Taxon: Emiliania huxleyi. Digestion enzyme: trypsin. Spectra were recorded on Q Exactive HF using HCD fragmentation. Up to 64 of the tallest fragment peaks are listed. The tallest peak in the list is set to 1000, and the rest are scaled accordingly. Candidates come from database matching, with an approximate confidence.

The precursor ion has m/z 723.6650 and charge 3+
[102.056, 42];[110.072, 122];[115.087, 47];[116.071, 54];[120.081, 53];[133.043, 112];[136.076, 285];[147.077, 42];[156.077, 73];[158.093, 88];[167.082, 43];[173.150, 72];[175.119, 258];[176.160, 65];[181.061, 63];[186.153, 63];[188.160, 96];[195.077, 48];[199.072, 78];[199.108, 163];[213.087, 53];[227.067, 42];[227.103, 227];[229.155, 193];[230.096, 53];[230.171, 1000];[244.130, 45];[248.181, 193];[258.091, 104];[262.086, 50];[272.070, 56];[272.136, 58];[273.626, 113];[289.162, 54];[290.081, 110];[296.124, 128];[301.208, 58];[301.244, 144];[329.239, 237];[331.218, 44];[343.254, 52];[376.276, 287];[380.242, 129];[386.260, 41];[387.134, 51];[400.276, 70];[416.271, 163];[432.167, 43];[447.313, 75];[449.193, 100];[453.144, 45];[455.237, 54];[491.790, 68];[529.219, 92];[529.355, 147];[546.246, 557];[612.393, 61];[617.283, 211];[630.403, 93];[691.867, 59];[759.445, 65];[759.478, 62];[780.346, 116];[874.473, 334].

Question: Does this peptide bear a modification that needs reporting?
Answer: Yes, report a TMT 6/10/11-plex tag on the N-terminus, carbamidomethylation on C9 and carbamidomethylation on C14.

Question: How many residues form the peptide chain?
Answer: 16 residues in total.

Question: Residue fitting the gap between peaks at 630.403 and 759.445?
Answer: The distance between the peaks is 129.042, which fits the residue mass of glutamate (E), 129.043.

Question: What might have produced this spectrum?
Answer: (+229.16)-VSLTEDPEC(+57.02)EYAPC(+57.02)NR
Estimated probability: 99%

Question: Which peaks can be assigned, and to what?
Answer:
102.056,imm E
133.043,imm C(cam)
136.076,imm Y
158.093,y1-17
175.119,y1
199.108,int PE-28
213.087,int DP
227.103,int PE
230.096,int PC(+57.02)-28
230.171,intact tag
258.091,int PC(+57.02)
262.086,int EC(+57.02)-28
272.070,int EC(+57.02)-18
272.136,y2-17
273.626,y4^2
289.162,y2
290.081,int EC(+57.02)
301.244,a1
329.239,b1
387.134,int PEC(+57.02)
416.271,b2
432.167,y3-17
449.193,y3
453.144,int C(+57.02)EY
529.219,y4-17
529.355,b3
546.246,y4
612.393,b4-18
617.283,y5
630.403,b4
759.445,b5
780.346,y6
874.473,b6

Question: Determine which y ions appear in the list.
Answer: y1, y2, y3, y4, y5 and y6.

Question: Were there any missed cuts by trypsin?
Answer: No missed sites.

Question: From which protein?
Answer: 4-hydroxy-3-methylbut-2-en-1-yl diphosphate synthase (ferredoxin), chloroplastic (EHUX00137_LOCUS7998, A0A7S3RUH7), residues 402 to 417 (not unique: other genes encoding it, 1).

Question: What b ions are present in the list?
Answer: b1, b2, b3, b4, b5 and b6.